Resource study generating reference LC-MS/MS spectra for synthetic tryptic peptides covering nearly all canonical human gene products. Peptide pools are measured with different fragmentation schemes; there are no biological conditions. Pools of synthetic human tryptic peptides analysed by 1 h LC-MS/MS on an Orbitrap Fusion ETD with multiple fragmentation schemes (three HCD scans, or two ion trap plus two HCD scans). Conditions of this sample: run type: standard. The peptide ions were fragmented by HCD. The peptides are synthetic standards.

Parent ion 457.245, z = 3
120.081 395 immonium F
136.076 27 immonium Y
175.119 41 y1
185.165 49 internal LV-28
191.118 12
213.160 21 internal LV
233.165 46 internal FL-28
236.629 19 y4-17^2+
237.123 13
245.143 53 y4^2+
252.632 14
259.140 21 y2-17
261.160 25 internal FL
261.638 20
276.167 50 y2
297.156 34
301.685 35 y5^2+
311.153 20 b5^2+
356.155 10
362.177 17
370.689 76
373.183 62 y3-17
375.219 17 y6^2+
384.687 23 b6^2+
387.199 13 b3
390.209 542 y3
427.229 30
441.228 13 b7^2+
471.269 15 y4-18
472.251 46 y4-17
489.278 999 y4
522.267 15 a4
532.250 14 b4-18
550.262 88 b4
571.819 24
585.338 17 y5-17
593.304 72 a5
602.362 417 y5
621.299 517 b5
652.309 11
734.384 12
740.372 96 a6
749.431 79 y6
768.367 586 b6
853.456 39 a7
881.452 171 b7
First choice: ERTYAFLVNTR (confidence 0.99)
Modified residues: none; Formula: C61H96N18O18; Cleavages seen: 8 of 10; Neutral mass: 1368.713 Da; Order taken from the database: E1-T3